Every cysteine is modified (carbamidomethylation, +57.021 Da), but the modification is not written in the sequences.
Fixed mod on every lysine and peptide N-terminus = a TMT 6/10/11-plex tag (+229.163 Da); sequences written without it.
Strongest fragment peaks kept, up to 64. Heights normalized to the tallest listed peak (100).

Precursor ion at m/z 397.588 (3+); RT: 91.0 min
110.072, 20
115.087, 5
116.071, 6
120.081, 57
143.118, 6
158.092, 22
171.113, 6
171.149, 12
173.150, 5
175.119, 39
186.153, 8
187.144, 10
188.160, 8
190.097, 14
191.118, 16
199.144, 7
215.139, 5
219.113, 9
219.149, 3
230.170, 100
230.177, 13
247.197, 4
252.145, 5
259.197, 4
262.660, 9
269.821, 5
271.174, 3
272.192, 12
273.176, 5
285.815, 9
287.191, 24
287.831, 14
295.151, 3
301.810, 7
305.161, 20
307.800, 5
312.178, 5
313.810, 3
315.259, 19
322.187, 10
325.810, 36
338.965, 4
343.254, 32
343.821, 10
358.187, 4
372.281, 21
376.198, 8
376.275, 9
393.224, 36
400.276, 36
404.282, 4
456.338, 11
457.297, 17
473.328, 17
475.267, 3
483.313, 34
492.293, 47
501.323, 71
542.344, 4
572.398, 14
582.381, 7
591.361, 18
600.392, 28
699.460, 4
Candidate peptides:
1) GLTVVVAFR	0.99
Mods: only the fixed ones; Explained intensity: 69%; From protein: Farnesyl pyrophosphate synthase (FDPS, P14324); Neutral mass: 1189.742 Da
Peak labels: 120.081 Imm-F | 143.118 VA-CO internal | 158.092 y1-NH3+ | 171.113 VA internal | 171.149 VV-CO internal | 175.119 y1+ | 187.144 LT-CO internal | 191.118 AF-CO internal | 199.144 VV internal | 215.139 LT internal | 219.113 AF internal | 230.170 tag ion | 259.197 a1+ | 287.191 b1+ | 305.161 y2-NH3+ | 322.187 y2+ | 372.281 a2+ | 376.198 y3-NH3+ | 393.224 y3+ | 400.276 b2+ | 473.328 a3+ | 475.267 y4-NH3+ | 483.313 b3-H2O+ | 492.293 y4+ | 501.323 b3+ | 572.398 a4+ | 582.381 b4-H2O+ | 591.361 y5+ | 600.392 b4+ | 699.460 b5+

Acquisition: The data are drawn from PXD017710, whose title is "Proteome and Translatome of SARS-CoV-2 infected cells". In terms of species, the sample is from Homo sapiens. Enzyme used for proteolysis: trypsin. MS/MS on Q Exactive HF, fragmentation by HCD.